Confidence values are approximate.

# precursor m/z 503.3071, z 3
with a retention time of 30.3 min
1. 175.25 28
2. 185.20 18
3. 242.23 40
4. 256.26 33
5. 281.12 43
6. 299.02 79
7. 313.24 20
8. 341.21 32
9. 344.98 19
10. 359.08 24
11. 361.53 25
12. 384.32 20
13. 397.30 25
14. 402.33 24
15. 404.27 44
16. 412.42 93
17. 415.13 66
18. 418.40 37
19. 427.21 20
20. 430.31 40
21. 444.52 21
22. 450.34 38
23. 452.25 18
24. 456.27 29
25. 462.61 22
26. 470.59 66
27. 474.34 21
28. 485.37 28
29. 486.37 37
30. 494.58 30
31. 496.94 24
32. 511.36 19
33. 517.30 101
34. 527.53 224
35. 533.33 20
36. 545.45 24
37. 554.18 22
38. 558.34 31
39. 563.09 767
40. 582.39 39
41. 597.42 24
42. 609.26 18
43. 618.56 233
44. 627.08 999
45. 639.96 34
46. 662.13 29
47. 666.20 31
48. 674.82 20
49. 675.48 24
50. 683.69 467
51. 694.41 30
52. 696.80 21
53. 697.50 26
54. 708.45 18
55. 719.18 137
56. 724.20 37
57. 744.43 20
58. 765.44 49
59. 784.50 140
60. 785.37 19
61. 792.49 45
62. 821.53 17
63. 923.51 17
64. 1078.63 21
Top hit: AALQALRPAVSGVVR - very strong
PTMs: none
Chemical formula: C66H118N22O18
Calculated monoisotopic mass: 1506.8994 Da
Error: +0.0 ppm
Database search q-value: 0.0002
Residues whose order the peaks leave open: L6-R7, A9-V10, G12-V14
Fragment ions: 627.08 y12++, 563.09 y11++, 683.69 y13++, 527.53 y10++, 784.50 y8, 719.18 y14++, 517.30 y5, 412.42 y12-H2O+++ or y4-H2O, 430.31 y4, 175.25 y1, 1078.63 b11, 384.32 b4, 785.37 y8 iso1, 821.53 b8

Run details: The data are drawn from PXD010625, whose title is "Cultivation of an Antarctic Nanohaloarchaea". Recorded for this sample: run type: fraction series; organism: Candidatus Nanohaloarchaeum antarcticus with Halorubrum lacusprofundi (enrichment co-culture); material: cells (whole cell protein extract); extract: SDS-PAGE gel slice, in-gel trypsin digest; fraction: gel slice 95-175 kDa. The digest was prepared with trypsin. Instrument | Orbitrap Fusion Lumos. Expect fragment mass errors of up to 0.5 m/z.